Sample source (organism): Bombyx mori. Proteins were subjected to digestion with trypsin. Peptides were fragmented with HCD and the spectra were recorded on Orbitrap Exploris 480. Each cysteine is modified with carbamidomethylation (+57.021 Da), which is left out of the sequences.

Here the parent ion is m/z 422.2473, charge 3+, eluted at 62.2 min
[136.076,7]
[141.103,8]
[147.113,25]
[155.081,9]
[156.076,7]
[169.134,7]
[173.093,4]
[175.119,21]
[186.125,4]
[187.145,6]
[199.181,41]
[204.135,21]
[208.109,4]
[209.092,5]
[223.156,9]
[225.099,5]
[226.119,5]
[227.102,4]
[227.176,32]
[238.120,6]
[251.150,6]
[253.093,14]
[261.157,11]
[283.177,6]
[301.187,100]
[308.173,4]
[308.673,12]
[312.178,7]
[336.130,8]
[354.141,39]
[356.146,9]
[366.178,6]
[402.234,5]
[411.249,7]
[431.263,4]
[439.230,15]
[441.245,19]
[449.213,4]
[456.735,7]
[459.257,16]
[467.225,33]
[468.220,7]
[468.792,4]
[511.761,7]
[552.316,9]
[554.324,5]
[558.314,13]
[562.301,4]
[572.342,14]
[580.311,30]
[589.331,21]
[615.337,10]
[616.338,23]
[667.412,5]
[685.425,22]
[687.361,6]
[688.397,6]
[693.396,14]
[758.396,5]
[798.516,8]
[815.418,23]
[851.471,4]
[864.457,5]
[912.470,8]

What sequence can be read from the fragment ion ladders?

A neutral mass of 1263.720 Da follows from the precursor at m/z 422.2473 with charge 3+.

y-ion ladder, read starting at the C-terminus, from H2O plus a proton (19.018):
y1 147.113: +128.095 = K
y2 204.135: +57.022 = G
y3 301.187: +97.052 = P
y4 402.234: +101.047 = T
y5 459.257: +57.023 = G
y6 572.342: +113.085 = L/I
y7 685.425: +113.083 = L/I
y8 798.516: +113.091 = L/I
Remainder from the last y ion to MH+: 466.21 = a gap that this step does not resolve

b series from the N-terminal end, starting value H+ (1.007):
b 467.225: +466.218 = a gap that this step does not resolve
b 580.311: +113.086 = L/I
b 693.396: +113.085 = L/I

That gives <466.218>LLLGTPGK; these steps do not settle the rest. L is written for L/I.

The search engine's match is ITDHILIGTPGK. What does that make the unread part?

Gap 466.218 -> ITDH (466.218)
Its calculated mass is 1263.719 Da, and the precursor gives 1263.720.

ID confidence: 99%
Ions assigned: {"147.11": "y1", "155.08": "PG internal", "186.13": "y2-H2O", "187.15": "a2", "199.18": "IL-CO internal", "204.14": "y2", "223.16": "HI-CO internal", "225.10": "DH-CO internal", "227.18": "IL internal", "251.15": "HI internal", "253.09": "DH internal", "283.18": "y3-H2O", "301.19": "y3", "336.13": "TDH-H2O internal", "354.14": "TDH internal", "366.18": "DHI internal", "402.23": "y4", "439.23": "a4", "441.25": "y5-H2O", "449.21": "b4-H2O", "459.26": "y5", "467.23": "b4", "552.32": "a5", "562.30": "b5-H2O", "572.34": "y6", "580.31": "b5", "667.41": "y7-H2O", "685.43": "y7", "693.40": "b6", "798.52": "y8"}